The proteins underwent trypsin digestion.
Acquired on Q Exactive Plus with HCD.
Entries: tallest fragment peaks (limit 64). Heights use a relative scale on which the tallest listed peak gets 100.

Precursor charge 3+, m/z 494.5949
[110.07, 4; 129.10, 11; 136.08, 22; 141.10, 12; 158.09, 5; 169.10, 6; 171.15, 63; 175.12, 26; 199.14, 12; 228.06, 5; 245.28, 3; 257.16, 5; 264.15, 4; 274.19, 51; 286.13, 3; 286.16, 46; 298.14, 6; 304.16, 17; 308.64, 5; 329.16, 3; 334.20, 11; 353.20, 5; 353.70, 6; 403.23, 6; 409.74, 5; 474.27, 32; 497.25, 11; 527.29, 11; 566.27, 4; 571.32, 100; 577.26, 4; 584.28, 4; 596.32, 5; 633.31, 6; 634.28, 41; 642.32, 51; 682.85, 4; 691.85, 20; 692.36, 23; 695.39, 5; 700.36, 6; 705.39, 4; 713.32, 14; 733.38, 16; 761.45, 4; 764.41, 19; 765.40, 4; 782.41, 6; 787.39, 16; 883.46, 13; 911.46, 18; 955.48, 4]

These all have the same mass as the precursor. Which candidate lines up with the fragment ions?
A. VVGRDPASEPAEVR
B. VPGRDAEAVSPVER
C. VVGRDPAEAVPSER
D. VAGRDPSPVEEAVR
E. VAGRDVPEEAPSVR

The answer is A. Counting the matched b and y ions gives 17 for A, 5 for B, 10 for C, 5 for D and 5 for E.

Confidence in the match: near certain
Peak identities:
571.32,y5+
171.15,a2+
274.19,y2+
642.32,y12++
286.16,y5++
474.27,y4+
175.12,y1+
691.85,y13++
764.41,b8-H2O+
911.46,b9+
304.16,b6-NH3++
787.39,y7+
883.46,a9+
199.14,b2+
141.10,int(PA-CO)
527.29,b5+
633.31,y12-H2O++
169.10,int(PA)
700.36,y6+
782.41,b8+
298.14,int(EPA)
403.23,y3+
158.09,y1-NH3+
695.39,b7+
257.16,y2-NH3+
765.40,b8-NH3+
682.85,y13-H2O++
955.48,y9+
264.15,b5++
329.16,int(GRD)